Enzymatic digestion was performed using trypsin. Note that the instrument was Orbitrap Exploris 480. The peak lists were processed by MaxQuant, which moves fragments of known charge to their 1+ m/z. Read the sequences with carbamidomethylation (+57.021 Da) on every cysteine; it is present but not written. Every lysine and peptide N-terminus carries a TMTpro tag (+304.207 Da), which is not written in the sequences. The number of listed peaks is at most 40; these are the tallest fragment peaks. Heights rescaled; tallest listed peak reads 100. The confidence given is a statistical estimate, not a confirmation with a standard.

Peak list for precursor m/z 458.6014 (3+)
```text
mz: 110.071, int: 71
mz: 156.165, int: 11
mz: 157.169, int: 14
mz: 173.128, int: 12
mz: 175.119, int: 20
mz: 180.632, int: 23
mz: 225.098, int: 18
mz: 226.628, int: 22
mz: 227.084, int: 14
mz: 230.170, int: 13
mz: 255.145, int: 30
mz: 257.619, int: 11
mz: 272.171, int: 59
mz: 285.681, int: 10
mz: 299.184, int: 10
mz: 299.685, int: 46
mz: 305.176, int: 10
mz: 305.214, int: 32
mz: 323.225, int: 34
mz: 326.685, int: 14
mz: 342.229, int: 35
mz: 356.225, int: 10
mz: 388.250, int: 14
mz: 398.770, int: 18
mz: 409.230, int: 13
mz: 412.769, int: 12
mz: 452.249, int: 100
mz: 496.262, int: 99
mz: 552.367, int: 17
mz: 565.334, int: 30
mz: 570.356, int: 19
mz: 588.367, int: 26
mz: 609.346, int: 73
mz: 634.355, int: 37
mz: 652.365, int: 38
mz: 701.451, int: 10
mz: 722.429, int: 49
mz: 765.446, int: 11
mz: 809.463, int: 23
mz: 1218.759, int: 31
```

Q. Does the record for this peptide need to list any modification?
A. Yes. On the peptide: oxidation on M1.

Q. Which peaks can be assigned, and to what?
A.
y1 +R 175.119
y2 +P 272.171
y3 +H 409.230
y4 +S 496.262
y5 +L 609.346
y5++ 305.176
y6 +L 722.429
y7 +S 809.463
b1 +M[Oxidation] 452.249
b2 +L 565.334
b3 +S 652.365
b4 +L 765.446
y2-NH3 255.145
b3-CH4SO 588.367
b3-H2O 634.355
b4-CH4SO 701.451
SH internal 225.098
Imm-H 110.071
intact tag 305.214

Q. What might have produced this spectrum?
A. M[Oxidation]LSLLSHPR
Posterior probability: 99%
Could also be: none in contention